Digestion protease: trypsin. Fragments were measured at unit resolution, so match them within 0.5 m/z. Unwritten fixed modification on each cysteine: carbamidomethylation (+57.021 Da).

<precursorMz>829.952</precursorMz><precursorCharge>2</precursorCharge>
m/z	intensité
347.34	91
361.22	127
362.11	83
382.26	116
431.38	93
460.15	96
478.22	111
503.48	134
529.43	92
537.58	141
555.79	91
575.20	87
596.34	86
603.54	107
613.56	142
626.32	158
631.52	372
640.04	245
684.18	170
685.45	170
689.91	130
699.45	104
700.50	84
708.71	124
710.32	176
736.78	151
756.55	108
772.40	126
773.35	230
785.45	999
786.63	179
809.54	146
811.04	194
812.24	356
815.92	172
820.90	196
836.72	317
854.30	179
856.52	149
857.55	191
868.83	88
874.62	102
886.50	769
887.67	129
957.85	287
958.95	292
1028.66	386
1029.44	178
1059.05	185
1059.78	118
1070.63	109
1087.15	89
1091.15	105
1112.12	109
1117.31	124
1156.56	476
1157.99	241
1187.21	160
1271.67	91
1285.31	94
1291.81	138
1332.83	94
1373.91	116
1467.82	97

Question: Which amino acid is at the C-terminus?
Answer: Arginine, symbol R.

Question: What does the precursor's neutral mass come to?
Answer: Neutral mass = 2 × (m/z − 1.00728) = 1657.889 Da.

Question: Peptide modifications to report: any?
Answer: Nope.

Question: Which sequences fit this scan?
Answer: FGGLQGAAATPITIWR (almost certain, 99%)

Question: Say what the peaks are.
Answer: y2 (361.22), y4 (575.20), y6 (785.45), y7 (886.50), y9 (1028.66), y11 (1156.56), y13^2+ (699.45), b5 (503.48), b7 (631.52), b9 (773.35), b10 (874.62), b10-H2O (856.52), b15-NH3 (1467.82), a4 (347.34), y15^2+ or b9-NH3 (756.55), precursor-H2O^2+ (820.90), y6 M+1 (786.63), y7 M+1 (887.67)

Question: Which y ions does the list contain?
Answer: y2, y4, y6, y7, y9, y11 and y13.

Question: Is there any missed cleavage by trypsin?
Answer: No, none.